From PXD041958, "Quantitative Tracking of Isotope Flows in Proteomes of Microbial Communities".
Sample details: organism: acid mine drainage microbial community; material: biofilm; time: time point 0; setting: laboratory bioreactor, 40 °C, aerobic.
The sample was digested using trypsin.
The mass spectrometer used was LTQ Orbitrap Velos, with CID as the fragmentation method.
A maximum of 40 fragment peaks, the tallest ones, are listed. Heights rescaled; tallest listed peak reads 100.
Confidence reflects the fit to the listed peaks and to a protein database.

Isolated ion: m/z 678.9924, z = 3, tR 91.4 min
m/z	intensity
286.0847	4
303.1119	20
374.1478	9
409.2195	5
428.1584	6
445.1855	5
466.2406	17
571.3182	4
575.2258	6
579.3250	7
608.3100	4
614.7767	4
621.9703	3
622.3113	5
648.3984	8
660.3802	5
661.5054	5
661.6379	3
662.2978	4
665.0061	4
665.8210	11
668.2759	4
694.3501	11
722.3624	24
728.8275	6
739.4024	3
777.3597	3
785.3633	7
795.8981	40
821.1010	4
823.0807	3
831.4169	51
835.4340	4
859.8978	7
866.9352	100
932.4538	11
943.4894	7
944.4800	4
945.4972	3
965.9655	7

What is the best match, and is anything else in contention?
NGMAAFIDAEHALDLGYAR (confidence 99%)

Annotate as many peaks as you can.
b3-NH3	286.0847
b3	303.1119
b4	374.1478
y3	409.2195
b5-NH3	428.1584
b5	445.1855
y4	466.2406
b6-NH3	575.2258
y5	579.3250
y11^2	608.3100
b12^2	614.7767
y17^3	621.9703
y12^2	665.8210
y6	694.3501
y13^2	722.3624
b14^2	728.8275
b15^2	785.3633
y14^2	795.8981
y15^2	831.4169
y16^2	866.9352
y17^2	932.4538